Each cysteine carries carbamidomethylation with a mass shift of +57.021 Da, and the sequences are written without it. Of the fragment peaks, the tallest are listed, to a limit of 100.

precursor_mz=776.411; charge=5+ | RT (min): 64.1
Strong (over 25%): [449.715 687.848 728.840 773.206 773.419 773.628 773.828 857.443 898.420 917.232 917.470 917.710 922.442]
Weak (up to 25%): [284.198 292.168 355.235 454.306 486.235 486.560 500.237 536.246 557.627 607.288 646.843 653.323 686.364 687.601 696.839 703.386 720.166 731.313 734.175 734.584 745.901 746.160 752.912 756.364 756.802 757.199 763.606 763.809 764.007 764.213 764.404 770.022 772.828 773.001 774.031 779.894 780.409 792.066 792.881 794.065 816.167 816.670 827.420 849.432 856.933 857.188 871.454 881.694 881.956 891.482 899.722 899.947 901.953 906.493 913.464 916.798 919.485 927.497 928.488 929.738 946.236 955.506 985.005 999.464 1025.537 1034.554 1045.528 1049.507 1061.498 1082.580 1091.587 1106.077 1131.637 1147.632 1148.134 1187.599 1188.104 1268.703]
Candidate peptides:
- VLAAVYKALSDHHVYLEGTLLKPNM[Oxidation]VTPGHACTQK: 99%
Molecular formula: C173H277N47O50S2; Cleavages seen: 19 of 34; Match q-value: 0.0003; Observed mass: 3877.019 Da
Interpreted peaks:
ion	m/z
y4	536.246
y5 +A	607.288
y8 +PGH	898.420
y8++	449.715
y9 +T	999.464
y9++	500.237
y13++	728.840
y13+++	486.235
y14++ +K	792.881
y15++ +L	849.432
y18++ +GTL	985.005
y19++ +E	1049.507
y20++ +L	1106.077
y21++ +Y	1187.599
y21+++	792.066
b3 +VLA	284.198
b4 +A	355.235
b5 +V	454.306
b11	1131.637
b12 +H	1268.703
b13++ +H	703.386
b14++ +V	752.912
b17++ +YLE	955.506
b19++ +GT	1034.554
b21++ +LL	1147.632
b25+++	927.497
y13-CH4SO++	696.839
b19-H2O++	1025.537
b20-NH3++	1082.580
parent-CH4SO^5	763.606
parent-NH3^5	773.001
parent-CH4SO^5 isotope	763.809
parent-CH4SO^5 2nd isotope	764.007
parent-CH4SO^5 3rd isotope	764.213
parent-NH3^5 isotope	773.206
b21++ isotope	1148.134
y21++ isotope	1188.104

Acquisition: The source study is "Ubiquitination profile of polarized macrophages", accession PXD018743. Sample: Mus musculus. Conditions of this sample: material: macrophages; treatment: interleukin-4; extract: K-ε-GG ubiquitin remnant peptide enrichment. Digestion: trypsin. Peptides were fragmented with HCD and the spectra were recorded on Q Exactive.